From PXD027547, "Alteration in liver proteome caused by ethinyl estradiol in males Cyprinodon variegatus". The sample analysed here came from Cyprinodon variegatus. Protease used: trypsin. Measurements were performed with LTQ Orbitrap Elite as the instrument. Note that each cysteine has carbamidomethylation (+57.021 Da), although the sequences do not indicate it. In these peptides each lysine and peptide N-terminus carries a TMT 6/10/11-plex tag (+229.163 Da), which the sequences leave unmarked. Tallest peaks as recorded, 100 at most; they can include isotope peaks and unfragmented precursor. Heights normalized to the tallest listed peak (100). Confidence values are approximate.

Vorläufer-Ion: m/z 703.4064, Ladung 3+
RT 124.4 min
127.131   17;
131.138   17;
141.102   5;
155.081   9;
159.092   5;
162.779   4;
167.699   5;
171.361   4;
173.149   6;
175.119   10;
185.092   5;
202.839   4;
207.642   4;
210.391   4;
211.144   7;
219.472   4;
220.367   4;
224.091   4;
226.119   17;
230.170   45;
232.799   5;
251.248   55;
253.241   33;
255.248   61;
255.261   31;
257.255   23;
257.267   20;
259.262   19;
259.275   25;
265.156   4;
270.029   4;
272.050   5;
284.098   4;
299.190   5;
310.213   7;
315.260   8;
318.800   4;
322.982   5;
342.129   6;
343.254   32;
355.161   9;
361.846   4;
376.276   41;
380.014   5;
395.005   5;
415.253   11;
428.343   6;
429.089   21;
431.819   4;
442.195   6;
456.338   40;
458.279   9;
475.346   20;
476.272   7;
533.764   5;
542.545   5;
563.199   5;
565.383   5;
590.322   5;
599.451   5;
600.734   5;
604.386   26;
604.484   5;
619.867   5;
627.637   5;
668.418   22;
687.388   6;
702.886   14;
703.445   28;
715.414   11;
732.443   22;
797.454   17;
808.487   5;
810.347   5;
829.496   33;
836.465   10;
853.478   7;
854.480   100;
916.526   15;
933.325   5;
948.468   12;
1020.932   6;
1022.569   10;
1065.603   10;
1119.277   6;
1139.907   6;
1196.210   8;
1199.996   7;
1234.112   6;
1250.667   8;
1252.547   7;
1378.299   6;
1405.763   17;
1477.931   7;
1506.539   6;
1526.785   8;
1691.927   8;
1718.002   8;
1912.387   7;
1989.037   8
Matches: {"LIPDEGPAAVSPQEVK": 0.99}
Chemical formula: C89[13C]8H160N20[15N]2O29
Calculated mass: 2107.1931 Da
Cleavages seen: 12 of 15
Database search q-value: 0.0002
Protein match: 2-oxoglutarate dehydrogenase complex component E1 (A0A3Q2CVA0)
Taxon: Cyprinodon variegatus
Explained peaks:
  854.480 b6
  230.170 cleaved tag
  376.276 y1
  456.338 b2
  829.496 y5
  343.254 b1
  604.386 y3
  668.418 b4
  732.443 y4
  475.346 y2
  127.131 reporter
  131.138 reporter
  797.454 b5
  226.119 int(GPA)
  916.526 y6
  715.414 y4-NH3
  415.253 y5 2+
  836.465 b6-H2O
  1022.569 b8
  355.161 int(PQE)
  315.260 a1
  342.129 int(PDE)
  442.195 int(SPQE)
  428.343 a2